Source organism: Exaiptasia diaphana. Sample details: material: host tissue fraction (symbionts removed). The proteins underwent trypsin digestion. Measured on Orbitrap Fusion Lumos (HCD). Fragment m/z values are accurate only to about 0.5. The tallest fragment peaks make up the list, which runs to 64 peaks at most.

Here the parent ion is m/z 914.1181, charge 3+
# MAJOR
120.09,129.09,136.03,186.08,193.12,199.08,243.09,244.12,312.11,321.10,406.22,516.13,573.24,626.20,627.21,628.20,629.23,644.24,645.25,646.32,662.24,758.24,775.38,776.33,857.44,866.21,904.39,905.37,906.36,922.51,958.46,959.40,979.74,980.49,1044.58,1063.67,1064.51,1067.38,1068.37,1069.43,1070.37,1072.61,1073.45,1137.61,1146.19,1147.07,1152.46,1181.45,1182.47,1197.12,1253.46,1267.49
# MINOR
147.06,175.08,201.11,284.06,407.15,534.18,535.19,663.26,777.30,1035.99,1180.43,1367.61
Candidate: GAGYTFGQDISETFNH(+57.02)TNGLTLIAR - good
Molecular formula: C120H182N34O40; Precursor error: +2.6 ppm; Share of listed intensity explained: 37%; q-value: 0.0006; Measured neutral mass: 2739.332 Da; Stretches of unproven order: G1-A2, Y4-T5, G7-Q8, S11-E12, T13-N15, N18-L20, T21-A24
Peak identities: y1 at 175.08, y5 at 573.24, y8 at 857.44, y9 at 958.46, y10 at 1152.46, y13++ at 758.24, y15++ at 866.21, y16++ at 922.51, y17++ at 980.49, y19++ at 1072.61, y20++ at 1146.19, b2 at 129.09, b3 at 186.08, y19-H2O++ at 1063.67, b22-H2O++ at 1182.47, a4 at 321.10, F immonium at 120.09, Y immonium at 136.03, y9 isotope at 959.40